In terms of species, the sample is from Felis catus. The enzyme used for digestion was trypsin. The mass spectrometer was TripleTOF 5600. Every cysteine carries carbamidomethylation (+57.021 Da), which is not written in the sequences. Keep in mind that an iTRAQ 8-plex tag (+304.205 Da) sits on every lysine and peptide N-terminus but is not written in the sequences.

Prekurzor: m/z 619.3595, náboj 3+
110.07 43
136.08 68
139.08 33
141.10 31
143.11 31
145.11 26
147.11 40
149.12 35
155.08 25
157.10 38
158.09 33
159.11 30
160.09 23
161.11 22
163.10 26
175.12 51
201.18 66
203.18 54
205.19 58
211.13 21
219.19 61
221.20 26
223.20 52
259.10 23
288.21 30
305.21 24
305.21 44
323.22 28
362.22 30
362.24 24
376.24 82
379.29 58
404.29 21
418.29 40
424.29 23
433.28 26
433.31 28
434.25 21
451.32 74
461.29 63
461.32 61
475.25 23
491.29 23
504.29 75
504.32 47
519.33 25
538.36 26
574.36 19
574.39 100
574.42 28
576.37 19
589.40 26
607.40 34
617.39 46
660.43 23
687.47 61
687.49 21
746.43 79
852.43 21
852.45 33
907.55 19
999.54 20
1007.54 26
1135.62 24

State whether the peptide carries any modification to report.
No, nothing to report.

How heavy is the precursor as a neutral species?
A neutral mass of 1855.057 Da follows from (m/z − 1.00728) × 3.

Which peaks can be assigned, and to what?
| m/z | ion |
|---|---|
| 451.32 | y1 +K |
| 538.36 | y2 +S |
| 852.45 | y5 +PGC |
| 475.25 | y6²⁺ +P |
| 574.39 | b3 +GVL |
| 687.47 | b4 +L |
| 907.55 | b6 +YG |
| 433.31 | a2 |
| 136.08 | imm. Y |
| 305.21 | whole tag |

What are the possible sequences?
{"GVLLYGPPGCSK": "98%"}

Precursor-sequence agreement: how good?
The mass error is +4.3 ppm, as the calculated m/z is 619.3568.

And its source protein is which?
vesicle-fusing ATPase (SPATA5, A0ABI7XJ80), residues 660 to 671.